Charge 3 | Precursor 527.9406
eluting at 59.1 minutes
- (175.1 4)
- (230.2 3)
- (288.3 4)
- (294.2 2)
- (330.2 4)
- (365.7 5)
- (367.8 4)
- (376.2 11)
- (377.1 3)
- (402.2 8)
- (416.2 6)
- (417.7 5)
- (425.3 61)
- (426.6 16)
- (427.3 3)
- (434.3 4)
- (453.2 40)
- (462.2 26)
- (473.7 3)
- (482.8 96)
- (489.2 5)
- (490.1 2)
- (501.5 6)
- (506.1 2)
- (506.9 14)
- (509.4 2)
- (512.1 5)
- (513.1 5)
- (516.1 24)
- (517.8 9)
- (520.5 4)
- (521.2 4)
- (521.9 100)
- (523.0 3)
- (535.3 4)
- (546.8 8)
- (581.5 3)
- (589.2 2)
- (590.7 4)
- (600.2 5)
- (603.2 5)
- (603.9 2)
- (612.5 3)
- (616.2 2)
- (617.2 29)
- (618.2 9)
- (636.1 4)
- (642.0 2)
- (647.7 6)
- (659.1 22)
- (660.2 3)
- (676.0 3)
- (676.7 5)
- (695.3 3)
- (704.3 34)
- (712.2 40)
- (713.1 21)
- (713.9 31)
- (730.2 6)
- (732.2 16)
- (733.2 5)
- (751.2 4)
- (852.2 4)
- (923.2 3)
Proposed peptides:
- (+229.16)-SAFTDTAEQNIR [very high, 99%]
Chemical formula: C64[13C]4H109N18[15N]O24
Monoisotopic mass: 1580.7997 Da
Bonds covered: 6 of 11
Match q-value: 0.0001
Source protein: Sorting nexin-7 (Snx7, Q9CY18)
Taxon: Mus musculus
Residues the ladder does not order: S1-T4, E8-Q9, N10-I11
Peak labels:
175.1 → y1
402.2 → y3
659.1 → y5
730.2 → y6
365.7 → y6++
416.2 → y7++
473.7 → y8++
636.1 → b4
751.2 → b5
376.2 → b5++
852.2 → b6
426.6 → b6++
923.2 → b7
462.2 → b7++
704.3 → b11++
453.2 → b7-H2O++
517.8 → b8-H2O++
521.9 → prec-H2O+++
660.2 → y5 M+1

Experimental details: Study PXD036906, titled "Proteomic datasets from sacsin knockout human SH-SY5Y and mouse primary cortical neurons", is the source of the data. The origin of the sample is Mus musculus. The proteins had been digested by trypsin. Fragmentation by CID. MS2 resolution: low (0.5 m/z tolerance).